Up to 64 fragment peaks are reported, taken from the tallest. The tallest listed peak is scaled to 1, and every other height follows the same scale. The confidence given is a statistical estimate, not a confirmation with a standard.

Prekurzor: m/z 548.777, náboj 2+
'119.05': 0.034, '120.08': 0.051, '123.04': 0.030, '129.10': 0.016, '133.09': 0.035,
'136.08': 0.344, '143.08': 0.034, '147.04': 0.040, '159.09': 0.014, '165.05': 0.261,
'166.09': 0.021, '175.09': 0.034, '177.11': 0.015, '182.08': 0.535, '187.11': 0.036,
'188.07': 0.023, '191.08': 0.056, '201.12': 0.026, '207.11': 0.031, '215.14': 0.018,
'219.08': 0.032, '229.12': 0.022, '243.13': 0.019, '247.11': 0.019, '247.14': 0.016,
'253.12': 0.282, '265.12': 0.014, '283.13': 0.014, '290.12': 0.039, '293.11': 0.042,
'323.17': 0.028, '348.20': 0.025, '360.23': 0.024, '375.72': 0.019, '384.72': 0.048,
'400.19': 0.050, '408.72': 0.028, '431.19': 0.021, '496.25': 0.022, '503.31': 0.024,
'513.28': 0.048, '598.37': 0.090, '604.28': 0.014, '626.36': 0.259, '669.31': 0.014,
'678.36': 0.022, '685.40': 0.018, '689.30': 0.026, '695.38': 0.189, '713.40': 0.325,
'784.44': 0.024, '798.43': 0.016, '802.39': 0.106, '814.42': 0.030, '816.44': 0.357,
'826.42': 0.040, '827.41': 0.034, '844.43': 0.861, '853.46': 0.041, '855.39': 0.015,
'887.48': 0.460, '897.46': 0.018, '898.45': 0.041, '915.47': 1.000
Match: NERLISMAY (0.99)
Modified residues: none
Elemental formula: C47H77N13O15S
Intensity explained: 80%
Backbone bonds with an ion: 7 of 8
Neutral mass: 1095.539 Da
Matched peaks:
| m/z | ion |
|---|---|
| 182.08 | y1 |
| 253.12 | y2 |
| 853.46 | y7 |
| 400.19 | b3 |
| 513.28 | b4 |
| 626.36 | b5 |
| 713.40 | b6 |
| 844.43 | b7 |
| 915.47 | b8 |
| 496.25 | b4-NH3 |
| 695.38 | b6-H2O |
| 348.20 | b6-H2O++ |
| 826.42 | b7-H2O |
| 827.41 | b7-NH3 |
| 897.46 | b8-H2O |
| 898.45 | b8-NH3 |
| 598.37 | a5 |
| 685.40 | a6 |
| 816.44 | a7 |
| 887.48 | a8 |
| 191.08 | SM-CO internal |
| 201.12 | IS internal |
| 219.08 | SM internal |
| 290.12 | SMA internal |
| 136.08 | imm Y |

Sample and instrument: Sample source (organism): Homo sapiens. Experimental condition: material: primary tumor tissue (large intestine); clinical group: colorectal adenocarcinoma; extract: HLA class I peptides (W6/32 immunoprecipitation). Measurement was carried out with no protease digestion. Run on Orbitrap Ascend.